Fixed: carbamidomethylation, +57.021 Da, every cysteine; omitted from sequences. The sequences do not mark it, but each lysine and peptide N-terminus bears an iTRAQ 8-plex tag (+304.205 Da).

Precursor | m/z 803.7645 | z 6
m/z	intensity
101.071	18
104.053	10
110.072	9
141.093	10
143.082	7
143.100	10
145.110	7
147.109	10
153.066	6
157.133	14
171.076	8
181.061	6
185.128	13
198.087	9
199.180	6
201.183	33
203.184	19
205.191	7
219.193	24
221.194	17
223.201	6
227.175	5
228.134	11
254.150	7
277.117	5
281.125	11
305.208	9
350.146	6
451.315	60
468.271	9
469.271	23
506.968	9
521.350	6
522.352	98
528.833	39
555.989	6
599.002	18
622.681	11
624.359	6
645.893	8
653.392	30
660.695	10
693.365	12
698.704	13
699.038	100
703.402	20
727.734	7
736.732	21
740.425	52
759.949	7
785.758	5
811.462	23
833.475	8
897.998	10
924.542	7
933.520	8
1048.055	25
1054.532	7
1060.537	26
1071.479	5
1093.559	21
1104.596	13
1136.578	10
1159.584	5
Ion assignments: y1 at 451.315; y2 at 522.352; y3 at 653.392; y4 at 740.425; y5 at 811.462; y6 at 924.542; b1 at 468.271; b3 at 624.359; b4^2 at 528.833; b6^2 at 645.893; b7^2 at 703.402; b7^3 at 469.271; b8^2 at 759.949; b8^3 at 506.968; b9^2 at 833.475; b9^3 at 555.989; b10^2 at 897.998; b10^3 at 599.002; b11^2 at 933.520; b11^3 at 622.681; b12^3 at 660.695; b13^2 at 1048.055; b13^3 at 699.038; b14^2 at 1104.596; b14^3 at 736.732; b15^3 at 785.758; b22^3 at 1060.537; b23^3 at 1093.559; internal-LA-CO at 157.133; internal-LA at 185.128; internal-LL-CO at 199.180; internal-LL at 227.175; internal-QV at 228.134; internal-FE at 277.117; internal-PHD at 350.146; Q immonium at 101.071; M immonium at 104.053; H immonium at 110.072
Ranking:
- YGVKPHDIFEANDLFENTNHTQVQSTLLALASMAK at M+2 - 65%
- YGVKPHDIFEANDLFENTNHTQVQ[Deamidated]STLLALASMAK at M+1 - 10%
- YGVKPHDIFEANDLFENTNHTQ[Deamidated]VQSTLLALASMAK at M+1 - 10%
- YGVKPHDIFEANDLFENTN[Deamidated]HTQVQSTLLALASMAK at M+1 - 5%
A deamidated peptide is hard to tell from a heavier isotope of the unmodified one.
Protein's organism: Homo sapiens | Measured neutral mass: 4816.543 Da (M+2 peak)

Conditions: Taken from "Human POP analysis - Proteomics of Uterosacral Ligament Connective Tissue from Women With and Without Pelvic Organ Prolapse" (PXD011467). Source species: Homo sapiens. The sample: material: uterosacral ligament connective tissue. Proteolytic enzyme: trypsin. The experiment used Q Exactive as its mass spectrometer.